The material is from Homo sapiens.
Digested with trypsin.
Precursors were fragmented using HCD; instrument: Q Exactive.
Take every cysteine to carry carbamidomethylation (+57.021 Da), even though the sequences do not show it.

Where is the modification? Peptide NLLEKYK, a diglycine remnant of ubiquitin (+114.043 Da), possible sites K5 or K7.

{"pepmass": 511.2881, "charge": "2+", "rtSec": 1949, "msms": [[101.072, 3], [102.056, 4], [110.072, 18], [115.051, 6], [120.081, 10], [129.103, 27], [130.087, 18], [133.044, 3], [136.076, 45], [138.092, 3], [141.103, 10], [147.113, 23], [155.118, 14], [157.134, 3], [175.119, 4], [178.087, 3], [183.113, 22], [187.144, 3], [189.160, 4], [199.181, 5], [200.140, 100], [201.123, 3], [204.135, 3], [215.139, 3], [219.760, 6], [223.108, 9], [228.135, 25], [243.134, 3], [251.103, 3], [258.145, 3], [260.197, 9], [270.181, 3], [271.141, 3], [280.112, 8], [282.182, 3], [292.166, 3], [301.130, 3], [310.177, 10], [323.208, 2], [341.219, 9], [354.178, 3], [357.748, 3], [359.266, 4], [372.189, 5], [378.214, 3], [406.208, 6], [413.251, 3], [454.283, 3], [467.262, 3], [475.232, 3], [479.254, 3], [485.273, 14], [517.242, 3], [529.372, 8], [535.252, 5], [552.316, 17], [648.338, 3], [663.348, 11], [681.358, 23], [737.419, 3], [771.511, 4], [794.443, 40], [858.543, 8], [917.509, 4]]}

The modification lies on K5, hence NLLEK(gg)YK. Putting the modification on K5 matches y(1) at 147.113 and y(2) at 310.177; putting it on K7 does not.

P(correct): 99%
Ion assignments: {"E immonium": 102.056, "y(1)-H2O": 129.103, "y(1)-NH3": 130.087, "Y immonium": 136.076, "y(1)": 147.113, "a(2)": 200.140, "int. LE-CO": 215.139, "b(2)": 228.135, "int. LE": 243.134, "y(2)-H2O": 292.166, "y(2)": 310.177, "b(3)-H2O": 323.208, "b(3)": 341.219, "int. EK(gg)-H2O": 354.178, "int. EK(gg)": 372.189, "int. K(gg)Y-CO": 378.214, "int. K(gg)Y": 406.208, "int. LEK(gg)-H2O": 467.262, "int. LEK(gg)": 485.273, "int. EK(gg)Y-H2O": 517.242, "int. EK(gg)Y": 535.252, "y(3)": 552.316, "int. LEK(gg)Y": 648.338, "y(4)-H2O": 663.348, "y(4)": 681.358, "y(5)": 794.443}